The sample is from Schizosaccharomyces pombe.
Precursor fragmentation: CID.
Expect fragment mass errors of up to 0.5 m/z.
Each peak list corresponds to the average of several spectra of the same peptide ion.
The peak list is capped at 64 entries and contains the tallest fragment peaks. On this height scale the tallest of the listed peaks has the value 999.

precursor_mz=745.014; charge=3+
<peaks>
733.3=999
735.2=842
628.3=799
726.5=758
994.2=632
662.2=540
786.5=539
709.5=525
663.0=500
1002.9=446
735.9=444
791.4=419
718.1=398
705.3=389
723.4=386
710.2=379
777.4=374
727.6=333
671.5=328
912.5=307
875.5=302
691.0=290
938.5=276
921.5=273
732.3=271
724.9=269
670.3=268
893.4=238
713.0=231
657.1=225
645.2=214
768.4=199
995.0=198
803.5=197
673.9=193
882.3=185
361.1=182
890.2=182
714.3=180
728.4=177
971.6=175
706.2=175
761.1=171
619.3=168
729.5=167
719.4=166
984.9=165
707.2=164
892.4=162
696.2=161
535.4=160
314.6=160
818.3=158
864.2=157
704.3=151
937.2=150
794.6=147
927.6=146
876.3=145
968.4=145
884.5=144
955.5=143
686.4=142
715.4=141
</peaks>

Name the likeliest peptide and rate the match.
DLYGNVVMSGGTTM[Oxidation]YPGIADR (90%); alternatively DLYGNVVM[Oxidation]SGGTTMYPGIADR (5%)
These differ only in where the modification sits.

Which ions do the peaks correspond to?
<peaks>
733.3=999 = unknown
735.2=842 = unknown
628.3=799 = y6
726.5=758 = unknown
994.2=632 = unknown
662.2=540 = b6
786.5=539 = y15^2+
709.5=525 = unknown
663.0=500 = unknown
1002.9=446 = y19^2+
735.9=444 = unknown
791.4=419 = y7
718.1=398 = unknown
705.3=389 = unknown
723.4=386 = unknown
710.2=379 = unknown
777.4=374 = unknown
727.6=333 = unknown
671.5=328 = y13^2+
912.5=307 = unknown
875.5=302 = unknown
691.0=290 = unknown
938.5=276 = y8
921.5=273 = unknown
732.3=271 = unknown
724.9=269 = unknown
670.3=268 = unknown
893.4=238 = y17^2+
713.0=231 = unknown
657.1=225 = unknown
645.2=214 = unknown
768.4=199 = unknown
995.0=198 = unknown
803.5=197 = b15^2+
673.9=193 = unknown
882.3=185 = unknown
361.1=182 = y3
890.2=182 = unknown
714.3=180 = unknown
728.4=177 = unknown
971.6=175 = unknown
706.2=175 = unknown
761.1=171 = unknown
619.3=168 = unknown
729.5=167 = unknown
719.4=166 = unknown
984.9=165 = unknown
707.2=164 = unknown
892.4=162 = b8
696.2=161 = unknown
535.4=160 = unknown
314.6=160 = unknown
818.3=158 = unknown
864.2=157 = unknown
704.3=151 = unknown
937.2=150 = b18^2+
794.6=147 = unknown
927.6=146 = unknown
876.3=145 = unknown
968.4=145 = unknown
884.5=144 = unknown
955.5=143 = unknown
686.4=142 = unknown
715.4=141 = unknown
</peaks>

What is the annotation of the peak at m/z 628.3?
Peak m/z 628.3 -> y6: the last 6 residues (PGIADR), charge 1+.